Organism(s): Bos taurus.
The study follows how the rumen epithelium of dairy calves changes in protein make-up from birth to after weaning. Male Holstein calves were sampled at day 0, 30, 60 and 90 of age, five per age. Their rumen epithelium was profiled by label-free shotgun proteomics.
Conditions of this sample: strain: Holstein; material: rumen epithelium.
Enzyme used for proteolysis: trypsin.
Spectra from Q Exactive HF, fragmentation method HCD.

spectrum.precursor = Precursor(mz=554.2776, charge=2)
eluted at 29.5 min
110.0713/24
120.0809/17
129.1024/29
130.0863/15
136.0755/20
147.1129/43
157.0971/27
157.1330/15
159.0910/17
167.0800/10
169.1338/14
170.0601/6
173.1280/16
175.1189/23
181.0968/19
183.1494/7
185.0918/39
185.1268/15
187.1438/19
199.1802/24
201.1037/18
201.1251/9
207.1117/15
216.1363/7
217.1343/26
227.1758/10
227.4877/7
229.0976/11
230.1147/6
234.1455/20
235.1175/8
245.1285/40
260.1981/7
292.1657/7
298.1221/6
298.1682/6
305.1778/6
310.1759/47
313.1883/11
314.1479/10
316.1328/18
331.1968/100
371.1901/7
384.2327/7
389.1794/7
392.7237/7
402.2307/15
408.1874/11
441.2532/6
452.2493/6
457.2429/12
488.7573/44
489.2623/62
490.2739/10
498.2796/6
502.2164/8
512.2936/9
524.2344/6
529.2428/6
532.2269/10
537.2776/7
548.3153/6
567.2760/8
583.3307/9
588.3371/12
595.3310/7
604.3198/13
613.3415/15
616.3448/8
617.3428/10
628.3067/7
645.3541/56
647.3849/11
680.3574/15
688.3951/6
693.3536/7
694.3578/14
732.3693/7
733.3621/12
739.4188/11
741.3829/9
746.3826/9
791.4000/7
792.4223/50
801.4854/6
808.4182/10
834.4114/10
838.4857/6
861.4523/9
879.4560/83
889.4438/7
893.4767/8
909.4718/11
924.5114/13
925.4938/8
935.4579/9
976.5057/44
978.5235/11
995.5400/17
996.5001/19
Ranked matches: {"MPSFGVSAPSK": "99%"}
PTMs: none
Formula: C49H78N12O15S
Bond coverage: 10 of 10
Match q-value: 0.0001
From protein: AHNAK nucleoprotein 2 (AHNAK2, A0A3Q1MK97)
Species: Bos taurus
Observed mass: 1106.541 Da
Residues the ladder does not order: none
Fragment ions: y1 at 147.11; y2 at 234.15; y3 at 331.20; y4 at 402.23; y5 at 489.26; y6 at 588.34; y7 at 645.35; y8 at 792.42; y9 at 879.46; y10 at 976.51; y10++ at 488.76; b2 at 229.10; b3 at 316.13; y1-H2O at 129.10; y1-NH3 at 130.09; y2-H2O at 216.14; y3-H2O at 313.19; y9-H2O at 861.45; b3-H2O at 298.12; b5-H2O at 502.22; a2 at 201.10; internal-PSFG at 389.18; Imm-F at 120.08